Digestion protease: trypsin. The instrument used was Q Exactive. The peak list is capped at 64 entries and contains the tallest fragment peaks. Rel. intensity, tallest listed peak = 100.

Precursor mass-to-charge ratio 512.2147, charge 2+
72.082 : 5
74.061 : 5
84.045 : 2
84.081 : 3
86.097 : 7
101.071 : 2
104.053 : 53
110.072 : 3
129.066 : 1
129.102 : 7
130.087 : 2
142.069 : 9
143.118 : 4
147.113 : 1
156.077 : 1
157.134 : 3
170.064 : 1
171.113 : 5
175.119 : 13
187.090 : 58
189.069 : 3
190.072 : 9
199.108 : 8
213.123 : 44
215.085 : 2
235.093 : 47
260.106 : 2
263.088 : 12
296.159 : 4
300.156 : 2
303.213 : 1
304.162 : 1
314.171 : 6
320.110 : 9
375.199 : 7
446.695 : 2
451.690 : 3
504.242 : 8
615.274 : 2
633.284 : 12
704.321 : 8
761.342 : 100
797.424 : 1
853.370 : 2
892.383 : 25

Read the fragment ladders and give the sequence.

Precursor (2+) at m/z 512.2147: neutral mass 1022.415 Da.

y series, C-terminal residue first, counted from water plus a proton (19.018):
y1 175.119: +156.101 = R
y2 304.162: +129.043 = E
y3 375.199: +71.037 = A
y4 504.242: +129.043 = E
y5 633.284: +129.042 = E
y6 704.321: +71.037 = A
y7 761.342: +57.021 = G
y8 892.383: +131.041 = M
Final y -> MH+: 131.04 = M

The b ladder begins at 1.007 (a proton) and is read from the N-terminus:
b2 263.088: +262.081 = a gap that may be D + F, or D + M(+15.99), or M + M (this step gives no order)
b3 320.110: +57.022 = G

Peptide: MMGAEEAER | calculated mass: 1022.416 Da.

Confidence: 99%
Labelled peaks: 175.119 y1, 304.162 y2, 375.199 y3, 504.242 y4, 633.284 y5, 704.321 y6, 761.342 y7, 892.383 y8, 446.695 y8^2, 263.088 b2, 320.110 b3, 615.274 y5-H2O, 235.093 a2, 101.071 int(GA-CO), 129.066 int(GA), 189.069 int(MG), 260.106 int(MGA), 84.045 E-H2O immonium, 104.053 M immonium